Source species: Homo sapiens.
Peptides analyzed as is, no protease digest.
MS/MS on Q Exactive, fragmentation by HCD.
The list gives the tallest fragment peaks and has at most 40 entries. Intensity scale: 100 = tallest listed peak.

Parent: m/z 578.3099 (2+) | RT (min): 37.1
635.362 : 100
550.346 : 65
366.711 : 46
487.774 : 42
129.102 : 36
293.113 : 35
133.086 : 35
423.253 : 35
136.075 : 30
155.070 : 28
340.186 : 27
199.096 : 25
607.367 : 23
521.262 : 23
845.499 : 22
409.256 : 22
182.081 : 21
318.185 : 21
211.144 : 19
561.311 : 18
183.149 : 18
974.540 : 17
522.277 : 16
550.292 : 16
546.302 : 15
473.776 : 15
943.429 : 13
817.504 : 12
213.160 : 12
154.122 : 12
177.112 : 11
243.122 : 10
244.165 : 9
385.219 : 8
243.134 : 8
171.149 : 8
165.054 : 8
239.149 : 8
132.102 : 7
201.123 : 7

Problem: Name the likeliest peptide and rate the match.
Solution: VERHLPLEY, probability 0.99

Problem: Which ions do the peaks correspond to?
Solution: Imm-Y = 136.075 | y1 = 182.081 | LP-CO internal = 183.149 | a2 = 201.123 | LP internal = 211.144 | LE internal = 243.134 | y2-H2O = 293.113 | b5 2+ = 318.185 | PLE internal = 340.186 | b6 2+ = 366.711 | b3 = 385.219 | b7 2+ = 423.253 | b8 2+ = 487.774 | y4 = 521.262 | b4 = 522.277 | a5 = 607.367 | b5 = 635.362 | a7 = 817.504 | b7 = 845.499 | b8 = 974.540

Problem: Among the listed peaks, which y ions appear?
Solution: y1 and y4.

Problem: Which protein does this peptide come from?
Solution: Centromere protein T (CENPT, Q96BT3), residues 535 to 543.